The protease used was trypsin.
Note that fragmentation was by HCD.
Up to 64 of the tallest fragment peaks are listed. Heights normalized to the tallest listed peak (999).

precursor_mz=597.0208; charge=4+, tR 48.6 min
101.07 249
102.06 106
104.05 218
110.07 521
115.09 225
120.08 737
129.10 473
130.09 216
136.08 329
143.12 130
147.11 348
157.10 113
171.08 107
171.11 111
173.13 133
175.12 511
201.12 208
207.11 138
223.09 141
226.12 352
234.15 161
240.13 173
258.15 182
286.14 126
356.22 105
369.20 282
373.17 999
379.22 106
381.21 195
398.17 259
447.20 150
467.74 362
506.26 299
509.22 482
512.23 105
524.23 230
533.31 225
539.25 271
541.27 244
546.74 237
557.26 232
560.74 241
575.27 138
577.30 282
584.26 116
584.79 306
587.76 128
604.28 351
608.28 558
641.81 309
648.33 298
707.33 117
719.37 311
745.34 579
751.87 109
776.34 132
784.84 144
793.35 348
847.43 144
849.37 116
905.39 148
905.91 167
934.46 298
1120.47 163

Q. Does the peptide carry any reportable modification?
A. Modified: yes (deamidation on N1).

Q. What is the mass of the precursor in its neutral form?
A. M = (m/z − 1.00728) × 4 = 2384.054 Da.

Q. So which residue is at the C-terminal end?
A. Arginine, symbol R.

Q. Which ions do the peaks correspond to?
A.
  101.07 imm Q
  104.05 imm M
  110.07 imm H
  120.08 imm F
  143.12 internal-GI-CO
  171.11 internal-GI
  173.13 internal-IS-CO
  175.12 y1
  201.12 internal-IS
  226.12 internal-PQ
  258.15 a3
  286.14 b3
  369.20 y3
  373.17 b4
  398.17 internal-PQGD
  467.74 y9(2+)
  506.26 y4
  541.27 y10(2+)
  557.26 b6-H2O
  575.27 b6
  577.30 y5
  584.79 y11(2+)
  604.28 y17(3+)
  641.81 y12(2+)
  648.33 y6
  707.33 y13(2+)
  719.37 y7
  784.84 y15-NH3(2+)
  793.35 y15(2+)
  847.43 y8
  905.91 y17(2+)
  934.46 y9

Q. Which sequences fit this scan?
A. N(deam)GISTTPQGDMNSFSQAAAHGHR
Posterior probability: 99%